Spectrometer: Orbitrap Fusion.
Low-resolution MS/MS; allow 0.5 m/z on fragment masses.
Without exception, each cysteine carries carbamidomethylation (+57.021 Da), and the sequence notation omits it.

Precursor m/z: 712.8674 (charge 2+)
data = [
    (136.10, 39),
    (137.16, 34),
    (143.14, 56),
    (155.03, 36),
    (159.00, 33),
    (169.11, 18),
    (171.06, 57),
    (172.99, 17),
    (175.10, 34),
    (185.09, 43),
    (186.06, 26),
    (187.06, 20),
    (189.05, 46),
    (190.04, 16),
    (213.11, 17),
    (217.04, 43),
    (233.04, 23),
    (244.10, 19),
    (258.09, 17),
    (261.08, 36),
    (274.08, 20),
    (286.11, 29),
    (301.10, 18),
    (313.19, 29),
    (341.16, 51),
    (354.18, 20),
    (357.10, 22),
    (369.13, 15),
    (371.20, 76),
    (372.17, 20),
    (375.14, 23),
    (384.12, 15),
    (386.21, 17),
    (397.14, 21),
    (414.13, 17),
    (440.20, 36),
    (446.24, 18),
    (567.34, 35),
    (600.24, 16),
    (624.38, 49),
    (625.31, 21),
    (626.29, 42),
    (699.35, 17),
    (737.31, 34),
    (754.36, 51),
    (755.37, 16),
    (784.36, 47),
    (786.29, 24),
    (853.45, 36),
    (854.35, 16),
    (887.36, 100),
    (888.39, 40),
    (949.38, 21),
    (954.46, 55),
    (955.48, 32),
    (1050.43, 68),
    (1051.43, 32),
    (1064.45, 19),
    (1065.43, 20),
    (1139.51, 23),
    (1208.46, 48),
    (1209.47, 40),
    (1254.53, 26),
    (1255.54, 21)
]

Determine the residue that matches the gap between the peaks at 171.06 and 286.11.
Peak-to-peak difference 115.05; matches aspartate (D), residue mass 115.03.

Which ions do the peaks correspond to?
155.03 -> y1, 341.16 -> y2, 440.20 -> y3, 626.29 -> y5, 754.36 -> y6, 853.45 -> y7, 954.46 -> y8, 1139.51 -> y10, 1254.53 -> y11, 171.06 -> b2, 286.11 -> b3, 1064.45 -> y9-H2O, 1065.43 -> y9-NH3, 143.14 -> a2, 258.09 -> a3, 159.00 -> immonium W, 755.37 -> y6 iso1, 854.35 -> y7 iso1, 955.48 -> y8 iso1, 1255.54 -> y11 iso1

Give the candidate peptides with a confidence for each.
VADGQTVQGEVWK(+8) (firm, 99%)

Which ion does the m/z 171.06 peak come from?
Peak m/z 171.06 -> b2: the first 2 residues (VA), charge 1+.

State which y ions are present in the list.
y1, y2, y3, y5, y6, y7, y8, y10 and y11.

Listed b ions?
b2 and b3.

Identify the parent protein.
Threonine--tRNA ligase 2, cytoplasmic (TARS3, A2RTX5), residues 166 to 178.